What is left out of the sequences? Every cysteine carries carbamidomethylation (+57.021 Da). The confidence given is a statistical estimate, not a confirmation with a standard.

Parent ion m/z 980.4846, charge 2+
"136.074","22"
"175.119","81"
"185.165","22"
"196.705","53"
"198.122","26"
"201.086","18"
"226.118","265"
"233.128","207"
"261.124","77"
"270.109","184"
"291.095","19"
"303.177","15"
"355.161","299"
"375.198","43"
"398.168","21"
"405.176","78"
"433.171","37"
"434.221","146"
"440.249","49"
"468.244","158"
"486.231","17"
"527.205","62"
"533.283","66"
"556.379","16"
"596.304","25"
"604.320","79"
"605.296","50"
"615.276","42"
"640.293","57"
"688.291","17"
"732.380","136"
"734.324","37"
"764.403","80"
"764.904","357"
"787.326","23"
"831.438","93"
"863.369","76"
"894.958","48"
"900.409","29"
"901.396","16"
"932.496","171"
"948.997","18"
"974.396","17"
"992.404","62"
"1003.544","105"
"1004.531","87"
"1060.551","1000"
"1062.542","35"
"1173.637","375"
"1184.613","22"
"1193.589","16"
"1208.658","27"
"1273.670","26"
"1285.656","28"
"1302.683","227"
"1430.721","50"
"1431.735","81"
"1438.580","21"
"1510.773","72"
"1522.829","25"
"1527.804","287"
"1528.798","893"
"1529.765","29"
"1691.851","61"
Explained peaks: 175.119 -> y(1), 303.177 -> y(2), 434.221 -> y(3), 533.283 -> y(4), 604.320 -> y(5), 732.380 -> y(6), 831.438 -> y(7), 932.496 -> y(8), 1003.544 -> y(9), 1060.551 -> y(10), 1173.637 -> y(11), 1302.683 -> y(12), 1430.721 -> y(13), 1527.804 -> y(14), 764.403 -> y(14)^2, 270.109 -> b(3), 433.171 -> b(4), 787.326 -> b(7), 900.409 -> b(8), 1285.656 -> y(12)-NH3, 1510.773 -> y(14)-NH3, 405.176 -> a(4), 198.122 -> internal PQ-CO, 226.118 -> internal PQ, 233.128 -> internal PY-CO, 261.124 -> internal PY, 355.161 -> internal PQE, 468.244 -> internal PQEI, 486.231 -> internal PYPQ, 596.304 -> internal PQEIGA, 615.276 -> internal PYPQE, 136.074 -> imm. Y, 1431.735 -> y(13) 13C
ID: GDPYPQEIGATVQAVMQR [99%]
Molecular formula: C84H134N24O28S; Mass error: +1.3 ppm; Explained intensity: 67%; Backbone bonds with an ion: 15 of 17; Species: Sordaria macrospora

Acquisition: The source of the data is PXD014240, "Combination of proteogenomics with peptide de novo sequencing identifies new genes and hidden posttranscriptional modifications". In terms of species, the sample is from Sordaria macrospora. Sample details: strain: R19027 (wild type); genotype: wild type; genome: PRJNA391581; material: mycelium; time: 7 days; medium: BMM liquid medium; method: trypsin digestion, pH 8. Digestion of the proteins employed trypsin.